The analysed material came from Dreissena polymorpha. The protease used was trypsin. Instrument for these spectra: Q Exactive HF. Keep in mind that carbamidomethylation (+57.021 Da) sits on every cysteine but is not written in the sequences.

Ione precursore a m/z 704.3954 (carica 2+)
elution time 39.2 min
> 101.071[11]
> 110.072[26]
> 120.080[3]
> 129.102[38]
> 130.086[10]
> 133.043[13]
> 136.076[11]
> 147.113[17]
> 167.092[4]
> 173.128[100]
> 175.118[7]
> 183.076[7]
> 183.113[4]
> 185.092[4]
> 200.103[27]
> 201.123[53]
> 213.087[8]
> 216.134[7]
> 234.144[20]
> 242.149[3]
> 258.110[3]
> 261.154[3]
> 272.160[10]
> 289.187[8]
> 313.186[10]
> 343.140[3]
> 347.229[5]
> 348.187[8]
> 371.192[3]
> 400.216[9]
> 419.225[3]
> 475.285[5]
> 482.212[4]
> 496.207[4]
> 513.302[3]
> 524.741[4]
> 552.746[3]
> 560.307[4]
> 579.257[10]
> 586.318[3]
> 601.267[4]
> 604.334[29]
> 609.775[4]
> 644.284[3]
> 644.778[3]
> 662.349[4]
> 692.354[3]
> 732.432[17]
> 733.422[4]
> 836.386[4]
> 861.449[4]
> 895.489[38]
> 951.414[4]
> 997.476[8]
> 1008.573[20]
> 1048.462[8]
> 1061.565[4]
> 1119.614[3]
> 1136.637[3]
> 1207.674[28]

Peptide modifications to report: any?
No.

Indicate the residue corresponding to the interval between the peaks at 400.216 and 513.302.
That is a gap of 113.086, so it matches leucine or isoleucine (L/I) (residue mass 113.084).

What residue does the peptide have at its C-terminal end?
Lysine, i.e. K.

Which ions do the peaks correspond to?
{"y1 +K": 147.113, "y2 +S": 234.144, "y3 +L": 347.229, "y4 +Q": 475.285, "y5 +E": 604.334, "y6 +K": 732.432, "y7 +Y": 895.489, "y8 +L": 1008.573, "y9 +Q": 1136.637, "y10 +A": 1207.674, "b2 +TV": 201.123, "b3 +A": 272.160, "b4 +Q": 400.216, "b5 +L": 513.302, "b9": 1061.565, "y1-H2O": 129.102, "y1-NH3": 130.086, "y2-H2O": 216.134, "y5-H2O": 586.318, "y9-NH3": 1119.614, "y9-NH3(2+)": 560.307, "b2-H2O": 183.113, "a2": 173.128, "int. AQ": 200.103, "int. QL": 242.149, "int. EQ": 258.110, "int. AQL": 313.186, "int. EQL": 371.192, "Imm-Q": 101.071, "Imm-Y": 136.076}

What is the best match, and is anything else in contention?
TVAQLYKEQLSK (confidence 0.99)

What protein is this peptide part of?
Myosin motor domain-containing protein (DPMN_026642, A0A9D4RDQ0), residues 545 to 556.

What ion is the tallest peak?
The peak at m/z 173.128 belongs to a2, i.e. the first 2 residues (TV), charge 1+, minus CO.

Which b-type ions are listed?
b2, b3, b4, b5 and b9.

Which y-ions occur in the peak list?
y1, y2, y3, y4, y5, y6, y7, y8, y9 and y10.